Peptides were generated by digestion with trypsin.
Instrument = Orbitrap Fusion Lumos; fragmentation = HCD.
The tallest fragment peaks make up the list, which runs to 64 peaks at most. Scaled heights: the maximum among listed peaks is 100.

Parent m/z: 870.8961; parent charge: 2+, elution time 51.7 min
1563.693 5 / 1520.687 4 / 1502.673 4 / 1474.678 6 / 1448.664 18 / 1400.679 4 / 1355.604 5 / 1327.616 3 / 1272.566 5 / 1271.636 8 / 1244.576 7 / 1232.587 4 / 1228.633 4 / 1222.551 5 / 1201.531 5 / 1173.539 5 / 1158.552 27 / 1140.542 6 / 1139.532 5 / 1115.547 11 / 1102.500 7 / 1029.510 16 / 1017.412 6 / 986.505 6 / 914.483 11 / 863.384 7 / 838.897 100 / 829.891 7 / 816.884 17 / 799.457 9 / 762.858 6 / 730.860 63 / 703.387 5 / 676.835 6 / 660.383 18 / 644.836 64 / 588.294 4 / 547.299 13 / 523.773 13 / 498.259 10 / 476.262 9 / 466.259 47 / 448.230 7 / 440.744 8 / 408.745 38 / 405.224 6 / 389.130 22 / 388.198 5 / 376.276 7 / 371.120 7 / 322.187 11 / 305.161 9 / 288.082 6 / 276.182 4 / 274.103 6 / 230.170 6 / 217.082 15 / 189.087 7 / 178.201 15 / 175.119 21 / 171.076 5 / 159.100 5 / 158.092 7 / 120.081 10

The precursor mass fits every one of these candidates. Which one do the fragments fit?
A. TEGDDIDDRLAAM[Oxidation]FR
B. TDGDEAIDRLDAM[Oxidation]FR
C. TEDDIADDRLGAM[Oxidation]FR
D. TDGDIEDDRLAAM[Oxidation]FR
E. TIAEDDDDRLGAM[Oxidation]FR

Option D, TDGDIEDDRLAAM[Oxidation]FR. Matches among the b and y ions: 7 for A, 9 for B, 4 for C, 12 for D and 4 for E.

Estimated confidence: firm
Fragment annotation:
immonium F: 120.081
y1-NH3: 158.092
y1: 175.119
a2: 189.087
b2: 217.082
b3: 274.103
DGD internal: 288.082
y2-NH3: 305.161
y2: 322.187
b4-H2O: 371.120
b4: 389.130
y3-CH4SO: 405.224
y7-CH4SO++: 408.745
y7++: 440.744
y8-CH4SO++: 466.259
y4-CH4SO: 476.262
y8++: 498.259
y5-CH4SO: 547.299
y11-CH4SO++: 644.836
y6-CH4SO: 660.383
y11++: 676.835
y13-CH4SO++: 730.860
y13++: 762.858
precursor-CH4SO++: 838.897
b9: 1017.412
a11: 1173.539
b11: 1201.531
y10-NH3: 1222.551
a12: 1244.576
b12: 1272.566
b13-CH4SO: 1355.604
b14-CH4SO: 1502.673